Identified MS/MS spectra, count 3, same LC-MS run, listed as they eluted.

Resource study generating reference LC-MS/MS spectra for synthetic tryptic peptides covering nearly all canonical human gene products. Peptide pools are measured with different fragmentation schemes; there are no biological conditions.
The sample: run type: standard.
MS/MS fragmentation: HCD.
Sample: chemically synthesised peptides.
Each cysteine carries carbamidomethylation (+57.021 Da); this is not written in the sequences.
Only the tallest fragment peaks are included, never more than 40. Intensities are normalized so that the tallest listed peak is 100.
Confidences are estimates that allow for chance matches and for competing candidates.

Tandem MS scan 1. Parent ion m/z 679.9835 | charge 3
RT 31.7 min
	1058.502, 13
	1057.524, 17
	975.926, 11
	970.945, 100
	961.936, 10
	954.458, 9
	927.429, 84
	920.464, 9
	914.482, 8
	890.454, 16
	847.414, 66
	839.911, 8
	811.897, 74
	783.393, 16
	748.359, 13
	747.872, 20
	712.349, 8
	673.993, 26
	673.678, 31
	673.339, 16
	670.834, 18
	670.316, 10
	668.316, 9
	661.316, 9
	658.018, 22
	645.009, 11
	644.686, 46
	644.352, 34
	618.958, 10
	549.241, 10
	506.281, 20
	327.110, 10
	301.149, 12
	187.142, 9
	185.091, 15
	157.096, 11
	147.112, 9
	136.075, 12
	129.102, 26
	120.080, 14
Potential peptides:
1. PSCAGAAWSARGAPLCSYR (strong, 90%)
Share of listed intensity explained: 49%; Cleavages seen: 7 of 18; Measured neutral mass: 2036.929 Da; Order not shown by the fragments: W8-R19
Matched peaks:
136.075 imm Y
157.096 a2
185.091 b2
327.110 b3-H2O
712.349 y12++
747.872 y13++
783.393 y14++
811.897 y15++
847.414 y16++
927.429 y17++
961.936 y18-H2O++
970.945 y18++

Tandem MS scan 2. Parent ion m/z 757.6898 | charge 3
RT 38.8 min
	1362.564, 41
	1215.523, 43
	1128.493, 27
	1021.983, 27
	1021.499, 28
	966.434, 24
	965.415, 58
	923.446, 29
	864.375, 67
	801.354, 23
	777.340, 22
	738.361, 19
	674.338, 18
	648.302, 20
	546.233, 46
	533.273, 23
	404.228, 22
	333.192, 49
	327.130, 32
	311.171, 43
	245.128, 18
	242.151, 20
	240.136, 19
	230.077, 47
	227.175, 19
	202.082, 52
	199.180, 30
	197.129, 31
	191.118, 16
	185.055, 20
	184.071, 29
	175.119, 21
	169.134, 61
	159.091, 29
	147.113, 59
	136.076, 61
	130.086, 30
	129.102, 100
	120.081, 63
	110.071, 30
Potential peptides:
1. NDPVNLQKFSYTSEDEAWK (very strong, 99%)
Share of listed intensity explained: 76%; Cleavages seen: 14 of 18; Measured neutral mass: 2270.048 Da; Order not shown by the fragments: N1-D2, N5-K8
Matched peaks:
120.081 imm F
129.102 y1-H2O
130.086 y1-NH3
136.076 imm Y
147.113 y1
159.091 imm W
169.134 internal PV-CO
197.129 internal PV
202.082 a2
230.077 b2
242.151 internal LQ
311.171 internal PVN
327.130 b3
333.192 y2
404.228 y3
533.273 y4
648.302 y5
777.340 y6
801.354 y13-NH3++
864.375 y7
923.446 y15++
965.415 y8
1021.499 y17++
1128.493 y9
1215.523 y10
1362.564 y11

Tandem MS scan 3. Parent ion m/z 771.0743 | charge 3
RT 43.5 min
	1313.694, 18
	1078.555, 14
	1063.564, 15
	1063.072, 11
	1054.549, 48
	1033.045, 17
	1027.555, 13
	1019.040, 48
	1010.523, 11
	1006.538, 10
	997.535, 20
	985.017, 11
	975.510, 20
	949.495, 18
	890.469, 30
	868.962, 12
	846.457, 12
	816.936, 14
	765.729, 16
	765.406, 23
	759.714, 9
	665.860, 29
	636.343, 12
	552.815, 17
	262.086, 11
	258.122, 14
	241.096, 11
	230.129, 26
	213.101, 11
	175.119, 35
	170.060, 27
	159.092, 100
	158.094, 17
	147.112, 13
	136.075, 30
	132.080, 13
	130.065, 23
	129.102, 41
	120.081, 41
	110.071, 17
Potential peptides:
1. WASGIFYRPEQLARLGQYR (strong, 90%)
Share of listed intensity explained: 65%; Cleavages seen: 7 of 18; Measured neutral mass: 2310.201 Da; Order not shown by the fragments: S3-R8, Q11-R14, L15-Y18
Matched peaks:
120.081 imm F
136.075 imm Y
158.094 y1-NH3
159.092 imm W
175.119 y1
230.129 a2
258.122 b2
552.815 y9++
636.343 y5
665.860 y11++
765.406 parent-NH3+++
816.936 y13-NH3++
846.457 y7-NH3
890.469 y14-NH3++
975.510 y16-NH3++
1019.040 y17-NH3++
1027.555 y17++
1054.549 y18-NH3++
1063.072 y18++
1078.555 b9
1313.694 y11-NH3